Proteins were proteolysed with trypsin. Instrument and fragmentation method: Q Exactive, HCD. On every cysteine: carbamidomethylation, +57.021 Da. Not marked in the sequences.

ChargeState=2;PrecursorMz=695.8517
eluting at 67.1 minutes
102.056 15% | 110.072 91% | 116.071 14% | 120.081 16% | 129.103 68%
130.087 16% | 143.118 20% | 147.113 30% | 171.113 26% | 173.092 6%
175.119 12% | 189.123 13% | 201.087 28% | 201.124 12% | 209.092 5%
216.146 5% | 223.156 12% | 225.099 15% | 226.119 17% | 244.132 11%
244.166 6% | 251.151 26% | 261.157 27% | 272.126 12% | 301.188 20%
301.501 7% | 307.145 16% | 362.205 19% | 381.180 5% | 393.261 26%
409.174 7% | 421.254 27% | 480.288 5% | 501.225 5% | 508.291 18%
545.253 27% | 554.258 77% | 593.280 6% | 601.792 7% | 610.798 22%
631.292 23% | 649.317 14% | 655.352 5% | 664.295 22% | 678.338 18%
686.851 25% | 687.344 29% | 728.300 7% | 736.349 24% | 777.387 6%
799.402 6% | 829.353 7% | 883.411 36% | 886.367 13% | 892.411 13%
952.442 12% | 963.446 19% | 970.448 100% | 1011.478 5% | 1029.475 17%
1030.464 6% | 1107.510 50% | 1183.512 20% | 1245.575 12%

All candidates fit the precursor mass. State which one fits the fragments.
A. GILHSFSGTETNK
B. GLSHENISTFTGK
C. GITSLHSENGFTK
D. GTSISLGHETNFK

A (GILHSFSGTETNK). The b and y ions that match come to 15 for A, 3 for B, 3 for C and 1 for D.

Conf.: firm
Explained peaks:
mz,ion
970.45,y9
110.07,Imm-H
554.26,y10^2+
129.10,y1-H2O
1107.51,y10
883.41,y8
147.11,y1
687.34,p-NH3^2+
261.16,y2
545.25,y10-H2O^2+
421.25,b4
251.15,int. LH
393.26,a4
171.11,b2
686.85,p-H2O^2+
736.35,y7
610.80,y11^2+
143.12,a2
362.21,y3
508.29,b5
120.08,Imm-F
130.09,y1-NH3
102.06,Imm-E
225.10,int. HS
649.32,y6
223.16,int. LH-CO
952.44,y9-H2O
244.13,y2-NH3
601.79,y11-H2O^2+
799.40,b8
655.35,b6
1011.48,b10-H2O